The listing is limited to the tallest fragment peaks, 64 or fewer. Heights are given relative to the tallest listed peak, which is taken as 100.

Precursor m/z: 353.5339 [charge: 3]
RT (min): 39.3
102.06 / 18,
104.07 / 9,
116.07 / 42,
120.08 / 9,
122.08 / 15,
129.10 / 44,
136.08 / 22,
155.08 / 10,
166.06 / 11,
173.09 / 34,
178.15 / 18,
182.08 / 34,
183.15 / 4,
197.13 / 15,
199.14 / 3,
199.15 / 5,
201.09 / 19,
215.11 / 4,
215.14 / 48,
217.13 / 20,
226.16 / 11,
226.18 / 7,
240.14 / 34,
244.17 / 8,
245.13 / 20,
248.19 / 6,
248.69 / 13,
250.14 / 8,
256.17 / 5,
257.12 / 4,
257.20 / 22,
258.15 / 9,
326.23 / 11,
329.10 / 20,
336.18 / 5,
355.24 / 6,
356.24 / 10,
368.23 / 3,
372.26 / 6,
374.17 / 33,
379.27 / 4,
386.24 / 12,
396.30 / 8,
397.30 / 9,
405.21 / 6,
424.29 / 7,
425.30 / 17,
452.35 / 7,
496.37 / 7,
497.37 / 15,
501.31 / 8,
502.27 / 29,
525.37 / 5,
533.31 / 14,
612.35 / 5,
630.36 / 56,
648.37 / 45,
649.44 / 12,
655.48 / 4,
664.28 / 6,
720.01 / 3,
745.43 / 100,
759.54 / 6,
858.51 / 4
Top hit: AEIPFEKKP (confidence 99%)
Formula: C50H79N11O14
Monoisotopic mass: 1057.5808 Da
Backbone bonds with an ion: 7 of 8
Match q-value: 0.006
Explained peaks: 745.43: y6 | 630.36: y5-H2O | 648.37: y5 | 116.07: y1 | 173.09: a2 | 374.17: internal PFE | 502.27: internal PFEK | 201.09: b2 | 102.06: E immonium | 533.31: internal FEKK | 386.24: internal EKK | 226.16: y2-H2O | 120.08: F immonium | 244.17: y2 | 501.31: y4 | 405.21: internal FEK | 372.26: y3 | 355.24: y3-NH3 | 858.51: y7 | 368.23: internal EKK-H2O

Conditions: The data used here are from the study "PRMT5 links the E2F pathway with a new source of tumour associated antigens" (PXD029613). The sample was prepared from Homo sapiens. Recorded for this sample: strain: HCT116; material: colon cancer cells. These are peptides measured without any protease digest. Instrument of acquisition: Orbitrap Fusion Lumos.